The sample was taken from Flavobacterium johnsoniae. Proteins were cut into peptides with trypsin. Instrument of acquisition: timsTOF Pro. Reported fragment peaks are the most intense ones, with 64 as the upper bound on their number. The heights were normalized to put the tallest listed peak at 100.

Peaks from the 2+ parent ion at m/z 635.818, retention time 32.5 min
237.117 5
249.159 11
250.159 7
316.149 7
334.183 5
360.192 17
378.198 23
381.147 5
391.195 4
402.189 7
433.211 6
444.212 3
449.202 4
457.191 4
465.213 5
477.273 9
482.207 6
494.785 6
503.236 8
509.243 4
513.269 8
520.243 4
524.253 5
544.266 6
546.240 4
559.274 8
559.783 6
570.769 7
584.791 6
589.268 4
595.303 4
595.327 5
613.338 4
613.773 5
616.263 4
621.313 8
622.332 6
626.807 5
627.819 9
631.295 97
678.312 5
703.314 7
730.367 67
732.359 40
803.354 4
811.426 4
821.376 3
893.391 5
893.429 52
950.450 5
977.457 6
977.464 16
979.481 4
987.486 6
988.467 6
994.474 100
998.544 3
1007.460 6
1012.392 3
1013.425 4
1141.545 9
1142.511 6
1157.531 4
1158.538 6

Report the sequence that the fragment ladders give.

The precursor m/z of 635.818 at charge 2+ translates to a neutral mass of 1269.621 Da.

Starting from water plus a proton (19.018), the y series reads from the C-terminus:
y(n) 544.266: +525.248 = an unresolved gap
y(n) 631.295: +87.029 = S
y(n) 730.367: +99.072 = V
y(n) 893.429: +163.062 = Y
y(n) 994.474: +101.045 = T
y(n) 1157.531: +163.057 = Y
Mass difference, last y ion to MH+: 113.10 = L/I

Together the steps give LYTYVS[gap 525.248], with each open stretch written as its mass. L is written for L/I.

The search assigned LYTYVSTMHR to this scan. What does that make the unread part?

525.248: TMHR, 525.248 by calculation
The whole peptide comes to 1269.618 Da, against 1269.621 measured.

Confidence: firm, 99%
Explained peaks: y4 (544.266), y5 (631.295), y5^2 (316.149), y6 (730.367), y7 (893.429), y8 (994.474), y9 (1157.531), b3 (378.198), y8-NH3 (977.457), y9-NH3^2 (570.769), b3-H2O (360.192), b5-H2O (622.332), a2 (249.159), precursor-H2O^2 (626.807)